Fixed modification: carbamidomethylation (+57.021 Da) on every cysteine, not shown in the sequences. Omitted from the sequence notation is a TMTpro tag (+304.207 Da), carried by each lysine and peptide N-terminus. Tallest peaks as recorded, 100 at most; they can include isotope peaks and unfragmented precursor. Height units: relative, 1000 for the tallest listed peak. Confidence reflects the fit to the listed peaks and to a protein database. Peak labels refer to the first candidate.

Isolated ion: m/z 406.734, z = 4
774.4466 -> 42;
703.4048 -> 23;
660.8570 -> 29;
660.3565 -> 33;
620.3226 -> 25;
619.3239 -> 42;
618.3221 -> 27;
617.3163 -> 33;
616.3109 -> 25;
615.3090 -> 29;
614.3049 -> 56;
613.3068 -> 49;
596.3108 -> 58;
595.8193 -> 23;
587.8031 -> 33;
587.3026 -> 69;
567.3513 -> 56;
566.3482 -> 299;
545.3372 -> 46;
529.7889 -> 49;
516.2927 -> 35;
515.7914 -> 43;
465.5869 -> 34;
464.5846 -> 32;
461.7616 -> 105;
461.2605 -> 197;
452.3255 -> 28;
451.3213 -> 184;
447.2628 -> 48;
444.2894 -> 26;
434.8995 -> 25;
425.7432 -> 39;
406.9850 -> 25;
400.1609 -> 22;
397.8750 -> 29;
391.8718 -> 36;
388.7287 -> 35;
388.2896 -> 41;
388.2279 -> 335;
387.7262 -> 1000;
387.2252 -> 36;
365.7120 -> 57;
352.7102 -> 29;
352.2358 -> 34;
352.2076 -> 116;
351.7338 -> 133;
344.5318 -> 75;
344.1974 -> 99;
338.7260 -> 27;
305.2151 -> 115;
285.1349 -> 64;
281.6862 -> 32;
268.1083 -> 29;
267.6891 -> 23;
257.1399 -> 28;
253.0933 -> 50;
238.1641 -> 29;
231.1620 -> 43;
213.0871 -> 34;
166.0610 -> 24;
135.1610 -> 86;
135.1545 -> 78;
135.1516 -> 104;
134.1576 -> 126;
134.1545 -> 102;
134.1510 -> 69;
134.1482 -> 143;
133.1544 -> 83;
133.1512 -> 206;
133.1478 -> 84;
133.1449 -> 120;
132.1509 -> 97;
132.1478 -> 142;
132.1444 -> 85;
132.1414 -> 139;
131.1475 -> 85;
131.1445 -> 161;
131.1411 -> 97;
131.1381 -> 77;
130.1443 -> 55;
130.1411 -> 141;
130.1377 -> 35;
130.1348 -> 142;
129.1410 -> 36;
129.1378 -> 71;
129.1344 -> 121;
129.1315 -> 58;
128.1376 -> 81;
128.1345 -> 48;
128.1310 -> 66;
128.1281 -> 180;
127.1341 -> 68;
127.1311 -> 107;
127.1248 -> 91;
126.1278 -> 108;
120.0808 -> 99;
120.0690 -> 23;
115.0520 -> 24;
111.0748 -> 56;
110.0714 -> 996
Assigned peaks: 387.7262: b4++, 110.0714: H immonium, 388.2279: b4++ iso1, 566.3482: y2+, 133.1512: tag reporter, 461.2605: b5++, 451.3213: y1+, 128.1281: tag reporter, 131.1445: tag reporter, 134.1482: tag reporter, 130.1348: tag reporter, 132.1478: tag reporter, 130.1411: tag reporter, 132.1414: tag reporter, 134.1576: tag reporter, 129.1344: tag reporter, 133.1449: tag reporter, 352.2076: y3++, 305.2151: intact tag, 126.1278: tag reporter, 127.1311: tag reporter, 461.7616: b5++ iso1, 135.1516: tag reporter, 134.1545: tag reporter, 120.0808: F immonium, 131.1411: tag reporter, 132.1509: tag reporter, 127.1248: tag reporter, 135.1610: tag reporter, 132.1444: tag reporter, 131.1475: tag reporter, 133.1478: tag reporter, 133.1544: tag reporter, 128.1376: tag reporter, 135.1545: tag reporter, 131.1381: tag reporter, 129.1378: tag reporter, 587.3026: b7++, 134.1510: tag reporter, 127.1341: tag reporter, 128.1310: tag reporter, 285.1349: int(FH), 129.1315: tag reporter, 567.3513: y2+ iso1, 111.0748: H immonium iso1, 130.1443: tag reporter, 253.0933: int(HD), 529.7889: b6++, 128.1345: tag reporter, 545.3372: b2-NH3+, 231.1620: b1++, 774.4466: b4+, 425.7432: y4++, 391.8718: b7+++, 129.1410: tag reporter, 388.7287: b4++ iso2, 130.1377: tag reporter, 213.0871: int(PD), 587.8031: b7++ iso1, 281.6862: b2++, 352.7102: y3++ iso1, 257.1399: int(FH-CO), 452.3255: y1+ iso1, 703.4048: y3+, 400.1609: int(DFH)
Best match: RTPDFHDK
P(correct): 99%
Also possible: none
Modifications: only the fixed ones
Calculated monoisotopic mass: 1622.9026 Da
Share of listed intensity explained: 85%
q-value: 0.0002
Species: Homo sapiens
Order not fixed by the main ion series: P3-D4

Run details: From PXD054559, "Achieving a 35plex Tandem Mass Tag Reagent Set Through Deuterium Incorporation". The biological material was derived from Homo sapiens. Experimental condition: material: cells. The protease used was trypsin. Fragmentation method: HCD.